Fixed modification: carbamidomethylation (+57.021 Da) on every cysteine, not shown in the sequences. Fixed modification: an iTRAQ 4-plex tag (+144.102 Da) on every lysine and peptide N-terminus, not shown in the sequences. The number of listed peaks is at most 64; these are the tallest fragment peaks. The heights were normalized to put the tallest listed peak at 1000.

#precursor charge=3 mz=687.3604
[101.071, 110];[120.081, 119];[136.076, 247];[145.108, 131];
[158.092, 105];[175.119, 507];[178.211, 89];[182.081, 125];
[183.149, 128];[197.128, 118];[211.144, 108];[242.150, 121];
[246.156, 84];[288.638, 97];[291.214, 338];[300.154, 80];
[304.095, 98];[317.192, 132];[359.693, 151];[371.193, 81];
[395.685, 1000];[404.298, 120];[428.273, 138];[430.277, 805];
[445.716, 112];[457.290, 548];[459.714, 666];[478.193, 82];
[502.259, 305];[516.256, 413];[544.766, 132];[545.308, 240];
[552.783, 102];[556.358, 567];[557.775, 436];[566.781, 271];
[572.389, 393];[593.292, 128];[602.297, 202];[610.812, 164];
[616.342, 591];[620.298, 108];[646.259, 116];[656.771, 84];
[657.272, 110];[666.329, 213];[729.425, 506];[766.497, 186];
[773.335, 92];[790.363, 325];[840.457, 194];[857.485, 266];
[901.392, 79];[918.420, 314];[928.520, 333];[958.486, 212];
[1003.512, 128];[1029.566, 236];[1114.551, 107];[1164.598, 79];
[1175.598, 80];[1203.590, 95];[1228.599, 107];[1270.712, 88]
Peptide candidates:
1) CDRVDQLTAQLADLAAR (99%)
Theoretical neutral mass: 2059.0602 Da; Mass error: -0.4 ppm; Cleavages seen: 13 of 16; Protein match: Vinculin (Vcl, Q64727); Location: 545-561; Precursor neutral mass: 2059.059 Da
Fragment assignments: 101.071 (Imm-Q) | 145.108 (whole tag) | 158.092 (y1-NH3) | 175.119 (y1) | 242.150 (int(QL)) | 246.156 (y2) | 288.638 (b3²⁺) | 300.154 (int(LAD)) | 317.192 (y3) | 371.193 (int(ADLA)) | 395.685 (b5²⁺) | 430.277 (y4) | 459.714 (b6²⁺) | 516.256 (b7²⁺) | 545.308 (y5) | 557.775 (b8-H2O²⁺) | 566.781 (b8²⁺) | 593.292 (b9-H2O²⁺) | 602.297 (b9²⁺) | 616.342 (y6) | 666.329 (b10²⁺) | 729.425 (y7) | 773.335 (b5-NH3) | 790.363 (b5) | 840.457 (y8-NH3) | 857.485 (y8) | 901.392 (b6-NH3) | 918.420 (b6) | 928.520 (y9) | 1029.566 (y10) | 1114.551 (b8-H2O) | 1175.598 (a9) | 1203.590 (b9) | 1270.712 (y12)

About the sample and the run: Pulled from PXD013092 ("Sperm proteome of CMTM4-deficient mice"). The sample was sourced from Mus musculus. Recorded for this sample: material: sperm; itraq mix: Cmtm4 knockout and wild type. Enzymatic digestion was performed using trypsin. Instrument of acquisition: Q Exactive.